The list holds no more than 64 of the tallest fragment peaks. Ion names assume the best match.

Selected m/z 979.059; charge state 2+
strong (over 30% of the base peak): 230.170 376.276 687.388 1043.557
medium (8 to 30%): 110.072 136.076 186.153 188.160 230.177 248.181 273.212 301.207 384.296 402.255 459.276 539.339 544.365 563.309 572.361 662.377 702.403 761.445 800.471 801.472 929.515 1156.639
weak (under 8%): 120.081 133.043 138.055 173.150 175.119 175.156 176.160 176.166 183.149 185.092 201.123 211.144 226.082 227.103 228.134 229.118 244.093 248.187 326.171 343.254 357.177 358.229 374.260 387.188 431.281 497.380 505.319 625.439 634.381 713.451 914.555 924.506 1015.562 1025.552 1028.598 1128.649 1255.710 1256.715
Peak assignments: {"376.276": "y1", "539.339": "y2", "702.403": "y3", "801.472": "y4", "914.555": "y5", "1028.598": "y6", "301.207": "b1", "402.255": "b2", "459.276": "b3", "572.361": "b4", "687.388": "b5", "800.471": "b6", "929.515": "b7", "1043.557": "b8", "1156.639": "b9", "1255.710": "b10", "1025.552": "b8-H2O", "273.212": "a1", "374.260": "a2", "431.281": "a3", "544.365": "a4", "1015.562": "a8", "1128.649": "a9", "201.123": "internal-ID-CO", "226.082": "internal-EN-H2O", "228.134": "internal-NI", "229.118": "internal-ID", "244.093": "internal-EN", "357.177": "internal-LEN", "387.188": "internal-TGID", "136.076": "Y immonium", "230.170": "whole tag", "1256.715": "b10 13C"}
Match: [TMT6plex]-ATGIDLENIVYYK[TMT6plex]
Match probability: 99%
Elemental formula: C85[13C]8H147N17[15N]2O26
Theoretical neutral mass: 1956.0974 Da
Explained intensity: 69%
Bonds covered: 12 of 12
Measured neutral mass: 1956.103 Da

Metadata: The specimen is from Homo sapiens. Proteins were cut into peptides with trypsin. The spectra come from Q Exactive HF, and fragmentation was by HCD.